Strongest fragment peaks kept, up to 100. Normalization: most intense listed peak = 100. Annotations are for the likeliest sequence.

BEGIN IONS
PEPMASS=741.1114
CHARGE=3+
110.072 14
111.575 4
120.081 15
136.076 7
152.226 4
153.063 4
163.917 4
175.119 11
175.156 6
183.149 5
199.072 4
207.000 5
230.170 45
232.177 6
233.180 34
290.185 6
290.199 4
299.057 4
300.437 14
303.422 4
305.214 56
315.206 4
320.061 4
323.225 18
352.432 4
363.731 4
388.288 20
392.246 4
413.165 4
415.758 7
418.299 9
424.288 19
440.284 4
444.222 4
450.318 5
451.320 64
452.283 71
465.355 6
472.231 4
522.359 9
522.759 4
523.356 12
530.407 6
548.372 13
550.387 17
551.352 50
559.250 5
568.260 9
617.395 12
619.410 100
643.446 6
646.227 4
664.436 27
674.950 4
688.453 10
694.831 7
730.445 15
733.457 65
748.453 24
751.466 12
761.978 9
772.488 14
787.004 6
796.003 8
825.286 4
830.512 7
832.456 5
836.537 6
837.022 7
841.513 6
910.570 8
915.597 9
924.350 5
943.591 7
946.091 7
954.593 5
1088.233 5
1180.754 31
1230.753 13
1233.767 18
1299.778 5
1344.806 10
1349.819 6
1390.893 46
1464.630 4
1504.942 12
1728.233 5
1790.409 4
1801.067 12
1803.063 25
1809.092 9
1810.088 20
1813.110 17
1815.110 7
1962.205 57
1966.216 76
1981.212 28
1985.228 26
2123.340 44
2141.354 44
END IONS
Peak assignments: 451.320 (y(1) +K(+304.21)); 522.359 (y(2) +A); 619.410 (y(3) +P); 748.453 (y(4) +E); 1180.754 (y(5) +K(+304.21)); 1390.893 (y(7) +PI); 452.283 (b(1) +(+304.21)-F); 551.352 (b(2) +V); 664.436 (b(3) +L); 730.445 (y(4)-H2O); 787.004 (y(9)-H3PO4++); 836.537 (y(10)-H3PO4++); 733.457 (b(4)-H3PO4); 830.512 (b(5)-H3PO4); 943.591 (b(6)-H3PO4); 688.453 (b(7)-H3PO4++); 1504.942 (b(8)-H3PO4); 837.022 (b(10)-H3PO4++); 424.288 (a(1)); 523.356 (a(2)); 643.446 (internal-PIK(+304.21)); 772.488 (internal-PIK(+304.21)E); 120.081 (imm. F); 305.214 (intact tag)
Best match: (+304.21)-FVLS(+79.97)PIK(+304.21)EPAK(+304.21) (0.99)
Molecular formula: C83[13C]21H173N16[15N]6O27P; Precursor error: +0.9 ppm; Matched intensity: 43%; Bonds covered: 9 of 10; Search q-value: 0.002; Protein: Synaptopodin (SYNPO, Q8N3V7); Residues: 816-826; Species: Homo sapiens; Observed mass: 2220.312 Da; Peptide ends: one end was not made by the enzyme; Order not shown by the fragments: P5-I6

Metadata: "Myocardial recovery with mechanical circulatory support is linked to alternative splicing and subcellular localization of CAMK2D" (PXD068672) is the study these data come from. Organism of origin: Homo sapiens. Sample conditions: material: left ventricular myocardium. Protease for the digest: trypsin. Acquired on Q Exactive HF-X. Fragment m/z values are singly charged equivalents where a charge could be assigned, and as recorded otherwise.